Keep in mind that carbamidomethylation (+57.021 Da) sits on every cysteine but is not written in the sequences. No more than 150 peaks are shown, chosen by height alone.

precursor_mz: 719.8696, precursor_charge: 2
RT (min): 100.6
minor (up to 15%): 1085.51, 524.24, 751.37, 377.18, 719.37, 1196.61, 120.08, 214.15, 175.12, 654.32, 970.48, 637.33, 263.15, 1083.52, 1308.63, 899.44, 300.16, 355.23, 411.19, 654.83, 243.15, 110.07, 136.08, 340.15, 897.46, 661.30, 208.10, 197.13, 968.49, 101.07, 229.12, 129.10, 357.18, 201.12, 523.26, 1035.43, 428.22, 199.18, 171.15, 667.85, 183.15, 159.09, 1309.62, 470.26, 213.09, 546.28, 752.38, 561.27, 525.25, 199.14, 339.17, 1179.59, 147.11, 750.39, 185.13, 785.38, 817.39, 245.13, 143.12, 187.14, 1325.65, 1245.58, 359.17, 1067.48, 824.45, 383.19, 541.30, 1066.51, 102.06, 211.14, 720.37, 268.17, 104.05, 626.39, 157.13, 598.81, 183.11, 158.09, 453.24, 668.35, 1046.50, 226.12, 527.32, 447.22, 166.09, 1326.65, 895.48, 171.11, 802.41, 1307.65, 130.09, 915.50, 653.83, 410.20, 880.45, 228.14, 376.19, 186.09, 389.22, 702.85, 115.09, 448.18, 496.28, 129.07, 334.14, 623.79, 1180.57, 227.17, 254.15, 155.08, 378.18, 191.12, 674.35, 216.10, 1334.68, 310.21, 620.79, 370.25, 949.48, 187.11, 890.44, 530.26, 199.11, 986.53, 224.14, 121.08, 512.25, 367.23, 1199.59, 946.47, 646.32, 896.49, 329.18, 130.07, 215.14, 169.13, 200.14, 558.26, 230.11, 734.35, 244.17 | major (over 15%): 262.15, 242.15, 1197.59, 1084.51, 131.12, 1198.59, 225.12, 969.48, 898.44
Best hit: IQLDAFNIFN(deam)SR (99%)
Mods: deamidation on N10 | Formula: C65H99N17O20 | Monoisotopic mass: 1437.7252 Da | Mass error: -0.4 ppm | Bonds covered: 11 of 11 | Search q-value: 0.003
Ions assigned:
  262.15 y2
  242.15 b2
  1197.59 y10
  1084.51 y9
  1198.59 y10 iso1
  225.12 b2-17
  969.48 y8
  898.44 y7
  1085.51 y9 iso1
  524.24 y4
  751.37 y6
  377.18 y3
  120.08 immonium F
  214.15 a2
  175.12 y1
  654.32 y11-18(2+)
  970.48 y8 iso1
  637.33 y5
  263.15 y2 iso1
  1308.63 y11-17
  899.44 y7 iso1
  300.16 int LDA
  355.23 b3
  654.83 y11-18(2+) iso1
  243.15 b2 iso1
  101.07 immonium Q
  229.12 int LD
  357.18 int QLD
  201.12 int LD-28
  428.22 int QLDA
  1309.62 y11-17 iso1
  470.26 b4
  752.38 y6 iso1
  785.38 b7-17
  245.13 y2-17
  1325.65 y11
  359.17 y3-18
  1067.48 y9-17
  541.30 b5
  158.09 y1-17
  447.22 int LDAF
  1326.65 y11 iso1
  802.41 b7
  1307.65 y11-18
  915.50 b8
  228.14 int NI
  376.19 y6(2+)
  448.18 int DAFN
  334.14 int DAF
  378.18 y3 iso1
  224.14 b2-18
  121.08 immonium F iso1
  1199.59 y10 iso2
  200.14 int NI-28
  734.35 y6-17

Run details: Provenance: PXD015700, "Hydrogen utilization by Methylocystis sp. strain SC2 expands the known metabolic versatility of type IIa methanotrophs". Sampled organism(s): Methylocystis hydrogenophila. Cell pellets lysed by sonication in 2% sodium deoxycholate with TCEP at 95 °C, alkylated with iodoacetamide, digested with LysC and trypsin, SDC removed with TFA, C18 desalted; label-free LC-MS/MS on Q Exactive. Experimental condition: strain: SC2; material: cells. The enzyme used for digestion was trypsin. The mass spectrometer used for acquisition was Q Exactive.